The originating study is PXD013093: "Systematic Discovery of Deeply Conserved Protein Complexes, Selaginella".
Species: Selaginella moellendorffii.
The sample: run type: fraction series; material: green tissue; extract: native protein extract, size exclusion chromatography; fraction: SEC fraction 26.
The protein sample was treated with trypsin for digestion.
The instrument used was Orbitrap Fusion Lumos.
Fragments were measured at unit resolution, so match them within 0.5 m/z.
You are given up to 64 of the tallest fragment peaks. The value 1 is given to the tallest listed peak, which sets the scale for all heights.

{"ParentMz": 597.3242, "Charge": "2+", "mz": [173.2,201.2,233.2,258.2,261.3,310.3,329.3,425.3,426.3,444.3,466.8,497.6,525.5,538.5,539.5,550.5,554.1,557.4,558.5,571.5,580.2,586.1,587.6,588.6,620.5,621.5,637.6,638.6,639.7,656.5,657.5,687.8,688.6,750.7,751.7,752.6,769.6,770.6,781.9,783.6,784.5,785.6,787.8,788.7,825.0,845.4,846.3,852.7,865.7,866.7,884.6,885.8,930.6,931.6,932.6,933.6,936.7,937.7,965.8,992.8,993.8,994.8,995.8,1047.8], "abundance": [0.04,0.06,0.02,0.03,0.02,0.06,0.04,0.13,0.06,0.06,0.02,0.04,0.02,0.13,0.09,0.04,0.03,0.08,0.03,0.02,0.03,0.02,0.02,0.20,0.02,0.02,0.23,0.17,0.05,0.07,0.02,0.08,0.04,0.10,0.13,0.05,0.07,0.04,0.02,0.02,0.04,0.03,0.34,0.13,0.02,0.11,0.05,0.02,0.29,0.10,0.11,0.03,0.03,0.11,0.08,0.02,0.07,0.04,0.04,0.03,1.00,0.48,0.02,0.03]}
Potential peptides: {"SLGADIVIDYK": "99%"}
Bond coverage: 10 of 10 | Order not shown by the fragments: none
Ions assigned: 173.2 = a2+; 201.2 = b2+; 258.2 = b3+; 310.3 = y2+; 329.3 = b4+; 425.3 = y3+; 444.3 = b5+; 497.6 = y9++; 538.5 = y4+; 554.1 = y10++; 557.4 = b6+; 558.5 = b6+ M+1; 588.6 = precursor-H2O++; 637.6 = y5+; 656.5 = b7+; 657.5 = b7+ M+1; 750.7 = y6+; 751.7 = b8-H2O+; 752.6 = b8-H2O+ M+1; 769.6 = b8+; 770.6 = b8+ M+1; 865.7 = y7+; 866.7 = y7+ M+1; 884.6 = b9+; 885.8 = b9+ M+1; 936.7 = y8+; 937.7 = y8+ M+1; 993.8 = y9+; 994.8 = y9+ M+1; 1047.8 = b10+